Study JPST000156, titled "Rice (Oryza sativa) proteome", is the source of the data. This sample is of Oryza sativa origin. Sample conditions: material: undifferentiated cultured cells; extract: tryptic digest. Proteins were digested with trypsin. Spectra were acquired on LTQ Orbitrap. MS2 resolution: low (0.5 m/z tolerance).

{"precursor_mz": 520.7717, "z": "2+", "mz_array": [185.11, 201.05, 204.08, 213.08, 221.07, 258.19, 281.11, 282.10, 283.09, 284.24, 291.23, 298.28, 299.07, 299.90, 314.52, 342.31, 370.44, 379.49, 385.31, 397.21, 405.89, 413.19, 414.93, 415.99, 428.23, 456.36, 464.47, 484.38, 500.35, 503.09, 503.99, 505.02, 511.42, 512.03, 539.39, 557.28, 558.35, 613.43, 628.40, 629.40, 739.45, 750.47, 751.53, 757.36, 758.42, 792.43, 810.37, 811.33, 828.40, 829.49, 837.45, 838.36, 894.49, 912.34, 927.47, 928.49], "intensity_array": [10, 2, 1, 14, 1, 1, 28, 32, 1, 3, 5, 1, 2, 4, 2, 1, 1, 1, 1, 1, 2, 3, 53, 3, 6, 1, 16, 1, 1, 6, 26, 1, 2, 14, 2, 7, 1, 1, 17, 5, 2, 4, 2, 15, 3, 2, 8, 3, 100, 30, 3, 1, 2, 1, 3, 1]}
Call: IVAEAEHSGK
Reliability: near certain, 99%
Precursor mass error: -0.9 ppm | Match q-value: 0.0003 | Order not shown by the fragments: G9-K10
Peak labels:
185.11 a2
213.08 b2
284.24 b3
291.23 y3
413.19 b4
414.93 y8++
428.23 y4
464.47 y9++
512.03 p-H2O++
557.28 y5
558.35 y5 isotope
628.40 y6
629.40 y6 isotope
739.45 y7-H2O
750.47 b7
751.53 b7 isotope
757.36 y7
758.42 y7 isotope
810.37 y8-H2O
828.40 y8
829.49 y8 isotope
837.45 b8
838.36 b8 isotope
927.47 y9
928.49 y9 isotope